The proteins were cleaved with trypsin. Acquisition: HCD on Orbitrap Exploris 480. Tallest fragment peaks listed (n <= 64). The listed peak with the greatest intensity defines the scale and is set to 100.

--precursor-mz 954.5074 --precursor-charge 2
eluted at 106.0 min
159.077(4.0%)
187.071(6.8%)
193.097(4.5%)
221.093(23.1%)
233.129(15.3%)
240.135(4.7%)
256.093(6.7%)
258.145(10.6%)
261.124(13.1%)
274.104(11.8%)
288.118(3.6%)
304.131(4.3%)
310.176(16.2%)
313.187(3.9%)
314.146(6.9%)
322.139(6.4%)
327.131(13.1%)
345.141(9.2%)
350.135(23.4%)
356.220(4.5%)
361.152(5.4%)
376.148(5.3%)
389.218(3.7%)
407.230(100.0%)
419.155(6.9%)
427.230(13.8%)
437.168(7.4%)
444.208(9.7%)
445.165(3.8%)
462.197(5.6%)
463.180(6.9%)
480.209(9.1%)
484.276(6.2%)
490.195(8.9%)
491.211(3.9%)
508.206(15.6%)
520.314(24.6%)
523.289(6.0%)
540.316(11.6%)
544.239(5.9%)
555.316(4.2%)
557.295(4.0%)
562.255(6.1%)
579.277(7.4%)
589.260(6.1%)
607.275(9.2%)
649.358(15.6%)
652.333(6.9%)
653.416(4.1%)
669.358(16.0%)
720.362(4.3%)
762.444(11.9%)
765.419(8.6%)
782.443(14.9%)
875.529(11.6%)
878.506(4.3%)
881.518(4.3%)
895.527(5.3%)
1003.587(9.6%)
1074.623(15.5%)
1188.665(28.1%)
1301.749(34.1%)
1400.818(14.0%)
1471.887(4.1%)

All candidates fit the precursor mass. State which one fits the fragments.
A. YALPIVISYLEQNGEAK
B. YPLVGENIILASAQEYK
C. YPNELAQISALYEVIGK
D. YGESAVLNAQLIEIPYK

Answer: D

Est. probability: 99%
Peak labels: y3 = 407.230; y11 = 1301.749; y10 = 1188.665; y4 = 520.314; b3 = 350.135; b2 = 221.093; y2 = 310.176; y5 = 649.358; b5 = 508.206; y9 = 1074.623; internal PY-CO = 233.129; y12 = 1400.818; internal LNAQ = 427.230; internal PY = 261.124; y6 = 762.444; internal GES = 274.104; y7 = 875.529; internal SAV = 258.145; y8 = 1003.587; internal GESA = 345.141; b6 = 607.275; a5 = 480.209; b5-H2O = 490.195; b4 = 437.168; a6 = 579.277; internal NAQ = 314.146; b4-H2O = 419.155; internal GE = 187.071; internal GES-H2O = 256.093; a3 = 322.139; internal QLIE = 484.276; b6-H2O = 589.260; internal SAV-H2O = 240.135; internal LIE = 356.220; a2 = 193.097; b7 = 720.362; internal SA = 159.077; internal AQL = 313.187; y3-H2O = 389.218; internal ESA = 288.118